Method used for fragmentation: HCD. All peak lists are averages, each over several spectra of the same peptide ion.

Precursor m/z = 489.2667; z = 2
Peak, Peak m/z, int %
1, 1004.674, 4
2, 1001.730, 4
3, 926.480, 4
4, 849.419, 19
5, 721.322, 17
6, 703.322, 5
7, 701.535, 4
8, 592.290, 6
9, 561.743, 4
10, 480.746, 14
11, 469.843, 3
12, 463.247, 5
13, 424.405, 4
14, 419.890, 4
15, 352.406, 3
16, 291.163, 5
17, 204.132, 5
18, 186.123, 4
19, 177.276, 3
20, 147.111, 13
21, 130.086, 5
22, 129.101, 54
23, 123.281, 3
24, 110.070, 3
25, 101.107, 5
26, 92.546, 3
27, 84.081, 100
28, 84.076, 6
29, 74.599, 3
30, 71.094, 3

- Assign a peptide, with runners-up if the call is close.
  KKEEATSGK
Estimated confidence: very strong
Other contenders: none in contention

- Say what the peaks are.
  84.08 [imm K-NH3]; 101.11 [a1+]; 129.10 [y1-H2O+]; 130.09 [y1-NH3+]; 147.11 [y1+]; 186.12 [y2-H2O+]; 204.13 [y2+]; 291.16 [y3+]; 463.25 [y5+]; 480.75 [precursor-NH3++]; 592.29 [y6+]; 703.32 [y7-H2O+]; 721.32 [y7+]; 849.42 [y8+]

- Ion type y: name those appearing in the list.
  y1, y2, y3, y5, y6, y7 and y8.

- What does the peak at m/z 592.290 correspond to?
  Ion: y6+. m/z: 592.290. Corresponds to the last 6 residues (EATSGK), charge 1+.